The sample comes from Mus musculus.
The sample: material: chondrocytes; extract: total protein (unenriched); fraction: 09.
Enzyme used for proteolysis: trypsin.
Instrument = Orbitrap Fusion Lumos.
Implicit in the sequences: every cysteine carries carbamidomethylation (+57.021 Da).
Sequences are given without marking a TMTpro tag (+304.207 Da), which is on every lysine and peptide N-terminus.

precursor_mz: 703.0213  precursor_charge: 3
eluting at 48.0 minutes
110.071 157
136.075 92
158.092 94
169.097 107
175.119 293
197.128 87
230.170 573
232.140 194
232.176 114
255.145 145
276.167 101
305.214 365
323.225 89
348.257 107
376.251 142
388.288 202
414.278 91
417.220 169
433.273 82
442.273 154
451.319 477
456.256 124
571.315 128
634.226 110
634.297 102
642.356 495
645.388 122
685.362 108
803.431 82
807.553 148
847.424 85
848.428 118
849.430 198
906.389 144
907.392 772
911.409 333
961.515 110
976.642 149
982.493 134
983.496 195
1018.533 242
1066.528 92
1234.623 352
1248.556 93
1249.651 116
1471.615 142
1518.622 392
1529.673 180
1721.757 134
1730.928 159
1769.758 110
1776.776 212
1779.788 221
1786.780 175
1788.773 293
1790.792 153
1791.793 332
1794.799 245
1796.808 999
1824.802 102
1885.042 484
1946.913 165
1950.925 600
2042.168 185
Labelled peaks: none made
Rank 1: unassigned